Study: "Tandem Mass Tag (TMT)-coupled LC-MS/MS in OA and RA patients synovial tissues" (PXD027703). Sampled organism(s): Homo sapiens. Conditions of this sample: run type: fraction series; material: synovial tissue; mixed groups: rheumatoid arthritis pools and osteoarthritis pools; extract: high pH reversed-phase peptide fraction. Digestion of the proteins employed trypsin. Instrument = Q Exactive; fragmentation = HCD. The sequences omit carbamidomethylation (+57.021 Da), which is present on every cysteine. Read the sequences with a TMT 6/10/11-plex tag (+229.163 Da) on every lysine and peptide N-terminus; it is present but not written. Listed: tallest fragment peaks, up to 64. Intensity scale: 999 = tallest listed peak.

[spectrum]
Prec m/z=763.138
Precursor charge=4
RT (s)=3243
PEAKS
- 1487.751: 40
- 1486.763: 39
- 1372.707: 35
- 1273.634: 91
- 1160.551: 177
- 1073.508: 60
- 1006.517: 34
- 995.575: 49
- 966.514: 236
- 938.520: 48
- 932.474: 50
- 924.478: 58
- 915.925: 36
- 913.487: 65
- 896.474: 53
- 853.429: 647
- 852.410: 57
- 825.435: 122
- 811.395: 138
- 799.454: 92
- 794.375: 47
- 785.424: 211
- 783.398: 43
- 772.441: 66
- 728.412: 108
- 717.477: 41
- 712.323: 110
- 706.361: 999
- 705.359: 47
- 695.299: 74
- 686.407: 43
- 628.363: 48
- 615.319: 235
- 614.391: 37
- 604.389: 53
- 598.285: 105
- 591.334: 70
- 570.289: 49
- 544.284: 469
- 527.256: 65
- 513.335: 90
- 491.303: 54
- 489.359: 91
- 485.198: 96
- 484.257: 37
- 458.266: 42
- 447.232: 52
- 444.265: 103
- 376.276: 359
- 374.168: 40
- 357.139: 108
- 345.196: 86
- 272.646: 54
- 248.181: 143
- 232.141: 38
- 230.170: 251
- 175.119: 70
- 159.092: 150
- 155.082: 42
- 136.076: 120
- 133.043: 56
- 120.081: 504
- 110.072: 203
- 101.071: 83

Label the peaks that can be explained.
175.119 (y1) | 232.141 (y2) | 447.232 (y4) | 544.284 (y5) | 272.646 (y5++) | 615.319 (y6) | 728.412 (y7) | 785.424 (y8) | 913.487 (y9) | 1073.508 (y10) | 1160.551 (y11) | 1273.634 (y12) | 1372.707 (y13) | 345.196 (b1) | 444.265 (b2) | 591.334 (b3) | 706.361 (b4) | 853.429 (b5) | 966.514 (b6) | 527.256 (y5-NH3) | 825.435 (a5) | 938.520 (a6) | 155.082 (internal PG) | 357.139 (internal PGSD) | 485.198 (internal PGSDQ) | 598.285 (internal PGSDQL) | 101.071 (Q immonium) | 120.081 (F immonium) | 133.043 (C(cam) immonium) | 230.170 (whole tag)

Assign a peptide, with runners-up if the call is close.
1. DVFDFIPGSDQLNVISCQGLAPSQGR, probability 0.99